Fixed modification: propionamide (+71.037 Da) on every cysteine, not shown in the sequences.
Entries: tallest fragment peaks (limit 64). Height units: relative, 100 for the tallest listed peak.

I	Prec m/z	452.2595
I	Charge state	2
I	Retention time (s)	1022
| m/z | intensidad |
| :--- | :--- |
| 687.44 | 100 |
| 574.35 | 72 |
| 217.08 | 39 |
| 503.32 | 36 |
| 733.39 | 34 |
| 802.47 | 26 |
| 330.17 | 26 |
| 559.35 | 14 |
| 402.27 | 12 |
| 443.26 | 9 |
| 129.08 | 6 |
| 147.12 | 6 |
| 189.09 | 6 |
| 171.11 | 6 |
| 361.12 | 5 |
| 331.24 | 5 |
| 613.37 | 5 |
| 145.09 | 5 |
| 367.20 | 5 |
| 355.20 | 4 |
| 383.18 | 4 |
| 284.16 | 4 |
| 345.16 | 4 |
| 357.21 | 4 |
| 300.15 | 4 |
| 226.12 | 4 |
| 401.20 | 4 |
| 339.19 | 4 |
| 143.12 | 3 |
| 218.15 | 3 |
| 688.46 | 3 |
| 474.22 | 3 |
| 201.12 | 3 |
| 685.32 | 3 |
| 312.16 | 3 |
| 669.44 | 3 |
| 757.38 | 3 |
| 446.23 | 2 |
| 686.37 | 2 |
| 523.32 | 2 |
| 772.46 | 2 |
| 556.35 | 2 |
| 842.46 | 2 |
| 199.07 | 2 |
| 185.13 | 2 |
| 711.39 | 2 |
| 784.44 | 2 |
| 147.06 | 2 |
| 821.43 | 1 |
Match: TDLATALAK - 99%
Modifications: none
Chemical formula: C39H70N10O14
Bond coverage: 8 of 8
Measured neutral mass: 902.504 Da
Explained peaks:
147.12 y1
218.15 y2
331.24 y3
402.27 y4
503.32 y5
574.35 y6
687.44 y7
802.47 y8
217.08 b2
330.17 b3
401.20 b4
686.37 b7
201.12 y2-NH3
556.35 y6-H2O
669.44 y7-H2O
784.44 y8-H2O
199.07 b2-H2O
312.16 b3-H2O
189.09 a2
443.26 p-H2O++

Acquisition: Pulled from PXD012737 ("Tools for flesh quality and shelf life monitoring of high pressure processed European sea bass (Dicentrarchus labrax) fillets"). The sample material stems from Dicentrarchus labrax. The study tests how high pressure processing (600 MPa, 25 °C, 5 min) affects the quality and shelf life of European sea bass fillets stored at 2 °C, compared with unprocessed control fillets. Label-free SWATH-MS proteomics was run on pooled myofibrillar and sarcoplasmic protein extracts from control and processed fillets after short-term and long-term storage. Conditions of this sample: run type: pooled QC. Peptides were generated by digestion with trypsin. Data acquired on TripleTOF 5600.